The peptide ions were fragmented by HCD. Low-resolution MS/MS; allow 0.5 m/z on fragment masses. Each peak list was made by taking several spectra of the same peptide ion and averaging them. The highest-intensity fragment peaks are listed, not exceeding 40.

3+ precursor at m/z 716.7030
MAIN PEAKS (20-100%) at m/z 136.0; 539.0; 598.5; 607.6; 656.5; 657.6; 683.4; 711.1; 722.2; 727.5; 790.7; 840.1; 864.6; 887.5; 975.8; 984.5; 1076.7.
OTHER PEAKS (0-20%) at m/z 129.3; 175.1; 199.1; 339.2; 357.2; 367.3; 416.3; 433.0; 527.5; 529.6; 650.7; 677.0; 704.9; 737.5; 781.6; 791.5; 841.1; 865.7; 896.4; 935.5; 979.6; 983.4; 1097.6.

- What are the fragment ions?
  y1 +R: 175.1
y6: 656.5
y7 +A: 727.5
y8 +H: 864.6
y8++: 433.0
y9 +D: 979.6
y10 +P: 1076.7
y10++: 539.0
y11++ +H: 607.6
y14++ +GGD: 722.2
y15++ +H: 790.7
y15+++: 527.5
y16++ +V: 840.1
y17++ +L: 896.4
y19++ +GT: 975.8
y20+++ +P: 683.4
b2 +TP: 199.1
b4 +GT: 357.2
b10: 935.5
y15-H2O++: 781.6
y17-H2O++: 887.5
b4-H2O: 339.2
y6 iso1: 657.6
y8 iso1: 865.7

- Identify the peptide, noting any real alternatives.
  TPGTLVHGGDHPDHAPITIGR
Reliability: 99%
Competing matches: none

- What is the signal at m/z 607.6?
  The ion observed at m/z 607.6 is y11++. It represents the last 11 residues (HPDHAPITIGR), charge 2+.

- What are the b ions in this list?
  b2, b4 and b10.

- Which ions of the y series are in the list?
  y1, y6, y7, y8, y9, y10, y11, y14, y15, y16, y17, y19 and y20.